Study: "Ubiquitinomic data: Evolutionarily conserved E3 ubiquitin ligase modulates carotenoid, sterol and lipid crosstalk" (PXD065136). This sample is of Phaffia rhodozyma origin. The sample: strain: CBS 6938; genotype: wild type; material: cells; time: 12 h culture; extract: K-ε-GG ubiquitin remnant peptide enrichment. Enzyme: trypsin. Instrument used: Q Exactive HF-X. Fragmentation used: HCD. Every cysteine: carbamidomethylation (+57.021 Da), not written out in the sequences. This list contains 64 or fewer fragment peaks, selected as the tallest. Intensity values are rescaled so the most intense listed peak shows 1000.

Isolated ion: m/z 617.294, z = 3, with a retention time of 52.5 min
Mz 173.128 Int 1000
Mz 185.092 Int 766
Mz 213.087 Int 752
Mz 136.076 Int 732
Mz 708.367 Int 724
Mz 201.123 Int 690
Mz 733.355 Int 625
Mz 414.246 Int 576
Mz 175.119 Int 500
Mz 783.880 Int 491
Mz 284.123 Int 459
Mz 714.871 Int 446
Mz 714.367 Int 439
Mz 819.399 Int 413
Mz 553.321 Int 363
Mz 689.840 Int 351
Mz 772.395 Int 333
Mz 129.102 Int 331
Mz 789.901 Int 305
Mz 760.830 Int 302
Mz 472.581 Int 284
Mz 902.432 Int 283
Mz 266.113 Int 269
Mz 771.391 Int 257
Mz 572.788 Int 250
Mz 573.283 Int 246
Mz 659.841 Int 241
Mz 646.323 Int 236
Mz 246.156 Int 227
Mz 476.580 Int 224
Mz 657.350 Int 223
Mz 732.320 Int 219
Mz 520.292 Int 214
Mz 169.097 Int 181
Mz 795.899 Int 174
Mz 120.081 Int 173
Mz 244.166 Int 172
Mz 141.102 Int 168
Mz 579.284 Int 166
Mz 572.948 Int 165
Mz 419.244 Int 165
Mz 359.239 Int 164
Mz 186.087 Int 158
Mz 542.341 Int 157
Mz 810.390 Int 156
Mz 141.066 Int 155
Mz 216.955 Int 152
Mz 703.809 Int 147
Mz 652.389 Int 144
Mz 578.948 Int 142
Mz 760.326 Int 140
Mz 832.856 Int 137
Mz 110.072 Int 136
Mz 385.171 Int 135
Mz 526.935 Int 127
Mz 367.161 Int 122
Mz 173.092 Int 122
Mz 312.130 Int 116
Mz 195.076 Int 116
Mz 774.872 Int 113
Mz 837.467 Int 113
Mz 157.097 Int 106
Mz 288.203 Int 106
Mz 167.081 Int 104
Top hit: DPATSSFK[GG]MNHTMLR
Reliability: 99%
PTMs: a diglycine remnant of ubiquitin on K8 | Calculated mass: 1848.8611 Da | Matched intensity: 44% | Cleavages seen: 14 of 14 | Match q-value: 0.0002 | Species: Phaffia rhodozyma | Precursor neutral mass: 1848.860 Da | Stretches of unproven order: none
Peak labels: immonium H = 110.072, immonium F = 120.081, int PA-28 = 141.102, int PA = 169.097, int AT = 173.092, y1 = 175.119, a2 = 185.092, b2-18 = 195.076, b2 = 213.087, b3-18 = 266.113, b3 = 284.123, y2 = 288.203, b4-18 = 367.161, b4 = 385.171, y3 = 419.244, y4 = 520.292, y8^2 = 572.788, y14^3 = 578.948, y14^3 iso1 = 579.284, y9^2 = 646.323, y5 = 657.350, y10^2 = 689.840, y11^2 = 733.355, y6 = 771.391, y12-18^2 = 774.872, y12^2 = 783.880, y13-18^2 = 810.390, y13^2 = 819.399, y7 = 902.432